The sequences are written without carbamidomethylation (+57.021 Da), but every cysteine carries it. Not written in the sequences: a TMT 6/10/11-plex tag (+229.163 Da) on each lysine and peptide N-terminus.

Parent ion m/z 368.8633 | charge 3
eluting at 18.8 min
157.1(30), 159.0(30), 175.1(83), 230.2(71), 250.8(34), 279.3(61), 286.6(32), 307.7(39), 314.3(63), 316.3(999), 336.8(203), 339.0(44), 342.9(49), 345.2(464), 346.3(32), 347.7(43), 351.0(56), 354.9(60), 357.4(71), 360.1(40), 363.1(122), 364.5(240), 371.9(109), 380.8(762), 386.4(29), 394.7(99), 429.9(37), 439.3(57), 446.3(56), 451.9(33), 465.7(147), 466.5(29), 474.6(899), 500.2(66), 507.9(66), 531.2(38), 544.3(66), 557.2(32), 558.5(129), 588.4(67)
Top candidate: DEGGWRR (99%)
PTMs: only the fixed ones; Bonds covered: 5 of 6; Source protein: Eukaryotic translation initiation factor 3 subunit A (Eif3a, P23116); Protein positions: 1205-1211; Species: Mus musculus
Fragment annotation:
157.1(30) n/a, 159.0(30) imm. W, 175.1(83) y1, 230.2(71) n/a, 250.8(34) n/a, 279.3(61) n/a, 286.6(32) n/a, 307.7(39) n/a, 314.3(63) n/a, 316.3(999) y5^2, 336.8(203) n/a, 339.0(44) n/a, 342.9(49) n/a, 345.2(464) b1, 346.3(32) n/a, 347.7(43) n/a, 351.0(56) n/a, 354.9(60) n/a, 357.4(71) n/a, 360.1(40) n/a, 363.1(122) precursor-18^3, 364.5(240) n/a, 371.9(109) y6-18^2, 380.8(762) y6^2, 386.4(29) n/a, 394.7(99) n/a, 429.9(37) n/a, 439.3(57) n/a, 446.3(56) a2, 451.9(33) n/a, 465.7(147) b6^2, 466.5(29) n/a, 474.6(899) n/a, 500.2(66) n/a, 507.9(66) n/a, 531.2(38) b3, 544.3(66) n/a, 557.2(32) n/a, 558.5(129) n/a, 588.4(67) b4

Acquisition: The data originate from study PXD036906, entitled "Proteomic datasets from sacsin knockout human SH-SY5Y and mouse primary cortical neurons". The sample analysed here came from Mus musculus. Protease for the digest: trypsin. Fragmented using CID. Low-resolution MS/MS; allow 0.5 m/z on fragment masses.